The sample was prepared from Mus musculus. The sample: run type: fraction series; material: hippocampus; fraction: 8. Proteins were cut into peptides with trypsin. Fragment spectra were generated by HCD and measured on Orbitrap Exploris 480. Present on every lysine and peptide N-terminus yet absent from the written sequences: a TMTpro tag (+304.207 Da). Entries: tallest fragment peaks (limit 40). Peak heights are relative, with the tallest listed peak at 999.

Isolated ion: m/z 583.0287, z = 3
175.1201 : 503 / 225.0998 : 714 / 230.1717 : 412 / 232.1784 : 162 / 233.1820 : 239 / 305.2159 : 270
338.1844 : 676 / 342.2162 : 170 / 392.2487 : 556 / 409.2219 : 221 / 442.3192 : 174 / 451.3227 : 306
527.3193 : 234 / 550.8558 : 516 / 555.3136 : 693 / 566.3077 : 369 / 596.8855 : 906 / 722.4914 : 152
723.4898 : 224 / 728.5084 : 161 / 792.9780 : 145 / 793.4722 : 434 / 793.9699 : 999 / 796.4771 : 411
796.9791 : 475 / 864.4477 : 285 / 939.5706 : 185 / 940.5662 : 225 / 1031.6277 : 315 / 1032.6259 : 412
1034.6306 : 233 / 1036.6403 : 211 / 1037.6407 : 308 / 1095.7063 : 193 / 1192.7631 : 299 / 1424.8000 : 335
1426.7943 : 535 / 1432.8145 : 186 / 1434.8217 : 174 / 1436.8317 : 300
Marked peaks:
intact tag: 305.2159
b1: 392.2487
y2^2+: 442.3192
y1: 451.3227
a2: 527.3193
b2: 555.3136
y5^2+: 596.8855
b5: 864.4477
y4: 1095.7063
y5: 1192.7631
Interpretation: SYPPDKK (confidence 98%)
Molecular formula: C62[13C]21H134N12[15N]6O21 | Monoisotopic mass: 1746.0498 Da | Precursor mass error: +8.3 ppm | Share of listed intensity explained: 27% | Protein: PH and SEC7 domain-containing protein 3 (Psd3, Q2PFD7) | Position in protein: 941-947